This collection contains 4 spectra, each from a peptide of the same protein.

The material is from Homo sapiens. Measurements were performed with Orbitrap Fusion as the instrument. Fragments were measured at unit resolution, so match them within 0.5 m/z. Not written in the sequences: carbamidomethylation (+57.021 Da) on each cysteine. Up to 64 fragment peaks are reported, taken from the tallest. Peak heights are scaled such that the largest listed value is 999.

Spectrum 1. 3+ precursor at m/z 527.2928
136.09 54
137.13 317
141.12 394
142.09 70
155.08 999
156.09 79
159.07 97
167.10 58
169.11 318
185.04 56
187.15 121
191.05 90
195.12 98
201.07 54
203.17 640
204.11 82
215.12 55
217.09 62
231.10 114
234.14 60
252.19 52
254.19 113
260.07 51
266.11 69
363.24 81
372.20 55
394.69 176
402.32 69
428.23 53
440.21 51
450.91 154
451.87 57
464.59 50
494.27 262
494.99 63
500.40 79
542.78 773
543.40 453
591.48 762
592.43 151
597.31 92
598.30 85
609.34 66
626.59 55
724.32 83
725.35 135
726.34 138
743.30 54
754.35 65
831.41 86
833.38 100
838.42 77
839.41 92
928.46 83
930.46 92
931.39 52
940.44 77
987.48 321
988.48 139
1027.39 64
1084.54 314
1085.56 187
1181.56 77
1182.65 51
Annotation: y1 +K(+8) (155.08), y2 +V (254.19), y3 +W (440.21), y6 +ENA (754.35), y8 +PK(+8) (987.48), y9 +P (1084.54), y9 2+ (542.78), y10 +P (1181.56), y10 2+ (591.48), y10 3+ (394.69), y12 3+ +PA (450.91), b2 +VM (231.10), y1-H2O (137.13), a2 (203.17), y8 2+ or y4-NH3 (494.27), immonium W (159.07), y8 isotope (988.48), y9 isotope (1085.56), y10 isotope (1182.65)
Match: VMPAPPPK(+8)ENAWVK(+8), probability 99%

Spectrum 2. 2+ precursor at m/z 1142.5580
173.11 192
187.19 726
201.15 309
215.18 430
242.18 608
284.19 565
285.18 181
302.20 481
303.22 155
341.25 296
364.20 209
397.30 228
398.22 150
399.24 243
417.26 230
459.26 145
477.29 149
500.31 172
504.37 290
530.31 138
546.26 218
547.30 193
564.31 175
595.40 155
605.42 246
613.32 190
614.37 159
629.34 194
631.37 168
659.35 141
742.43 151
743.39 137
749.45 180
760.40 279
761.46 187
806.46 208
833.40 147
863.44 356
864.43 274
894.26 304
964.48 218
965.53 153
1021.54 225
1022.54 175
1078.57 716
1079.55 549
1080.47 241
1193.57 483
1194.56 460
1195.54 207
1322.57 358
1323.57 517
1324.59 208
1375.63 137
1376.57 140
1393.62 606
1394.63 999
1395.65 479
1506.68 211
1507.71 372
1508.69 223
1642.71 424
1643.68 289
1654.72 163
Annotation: y2 +SK(+8) (242.18), y3 +V (341.25), y4 +Y (504.37), y5 +T (605.42), y7 +GS (749.45), y8 +G (806.46), y9 +G (863.44), y10 +T (964.48), y11 +G (1021.54), y12 +G (1078.57), y13 +D (1193.57), y14 +E (1322.57), y15 +A (1393.62), y16 +L (1506.68), b2 +TI (215.18), b3 +S (302.20), b6 +LTD (631.37), y15-H2O (1375.63), y15-NH3 (1376.57), b3-H2O (284.19), b4-H2O (397.30), b6-H2O (613.32), b7-H2O (760.40), a2 (187.19), y10 isotope (965.53), y11 isotope (1022.54), y12 isotope (1079.55), y13 isotope (1194.56)
Match: TISLTDFLAEDGGTGGGSTYVSK(+8), probability 99%

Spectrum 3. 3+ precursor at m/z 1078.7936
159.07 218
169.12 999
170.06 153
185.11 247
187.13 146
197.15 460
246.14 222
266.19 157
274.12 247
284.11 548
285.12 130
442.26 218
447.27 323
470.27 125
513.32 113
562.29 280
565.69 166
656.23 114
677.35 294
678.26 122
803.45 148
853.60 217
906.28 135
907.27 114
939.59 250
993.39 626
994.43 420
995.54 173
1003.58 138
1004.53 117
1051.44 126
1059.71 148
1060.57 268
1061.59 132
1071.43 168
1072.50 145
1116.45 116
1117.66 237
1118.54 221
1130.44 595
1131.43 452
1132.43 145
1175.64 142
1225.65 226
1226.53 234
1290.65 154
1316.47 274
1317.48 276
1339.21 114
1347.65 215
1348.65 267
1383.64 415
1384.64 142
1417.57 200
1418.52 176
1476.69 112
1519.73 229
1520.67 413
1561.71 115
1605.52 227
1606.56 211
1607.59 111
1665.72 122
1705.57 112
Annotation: y1 +R(+10) (185.11), y3 +VY (447.27), y4 +D (562.29), y5 +D (677.35), y7 +ND (906.28), y8 +S (993.39), y9 +H (1130.44), y9 2+ (565.69), y10 +W (1316.47), y11 +T (1417.57), y13 +ST (1605.52), y13 2+ (803.45), y17 2+ (1003.58), y19 2+ +DL (1117.66), y21 2+ +TD (1225.65), y23 2+ +DE (1347.65), y26 2+ +SWA (1519.73), b2 +PV (197.15), b3 +S (284.11), b4 +W (470.27), b6 +AD (656.23), b10 (1116.45), b3-H2O (266.19), a2 (169.12), a4 (442.26), immonium W (159.07), y5 isotope (678.26), y8 isotope (994.43), y9 isotope (1131.43), y10 isotope (1317.48), y11 isotope (1418.52), y13 isotope (1606.56)
Match: PVSWADETDDLEGDVSTTWHSNDDDVYR(+10), probability 99%

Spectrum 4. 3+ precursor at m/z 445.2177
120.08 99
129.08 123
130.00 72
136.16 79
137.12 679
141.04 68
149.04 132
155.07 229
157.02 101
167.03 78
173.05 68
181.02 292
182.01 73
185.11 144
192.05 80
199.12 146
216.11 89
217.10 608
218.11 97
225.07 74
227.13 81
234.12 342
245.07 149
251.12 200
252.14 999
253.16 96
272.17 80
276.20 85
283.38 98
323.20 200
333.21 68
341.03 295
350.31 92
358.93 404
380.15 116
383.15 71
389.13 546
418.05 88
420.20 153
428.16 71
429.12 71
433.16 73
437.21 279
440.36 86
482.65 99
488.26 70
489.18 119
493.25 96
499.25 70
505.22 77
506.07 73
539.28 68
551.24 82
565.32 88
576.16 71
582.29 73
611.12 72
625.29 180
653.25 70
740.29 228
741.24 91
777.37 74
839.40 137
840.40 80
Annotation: y1 +K(+8) (155.07), y2 +P (252.14), y3 +A (323.20), y4 +N (437.21), y6 +GM (625.29), y7 +D (740.29), y8 +V (839.40), y9 2+ +K(+8) (488.26), b2 +DE (245.07), y1-H2O (137.12), y2-H2O (234.12), y5-NH3 (551.24), b2-H2O (227.13), b3-H2O (341.03), b5-H2O (576.16), b8-H2O 2+ (440.36), a2 (217.10), y8 2+ or y4-NH3 (420.20), y7 isotope (741.24), y8 isotope (840.40)
Match: DENK(+8)VDGMNAPK(+8), probability 99%

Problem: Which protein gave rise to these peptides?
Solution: Eukaryotic translation initiation factor 4B (EIF4B, P23588).

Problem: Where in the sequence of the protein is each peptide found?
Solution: TISLTDFLAEDGGTGGGSTYVSK (14-36), PVSWADETDDLEGDVSTTWHSNDDDVYR (37-64), VMPAPPPKENAWVK (473-486), DENKVDGMNAPK (526-537).

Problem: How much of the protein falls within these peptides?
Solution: 13% (77 of 611 residues).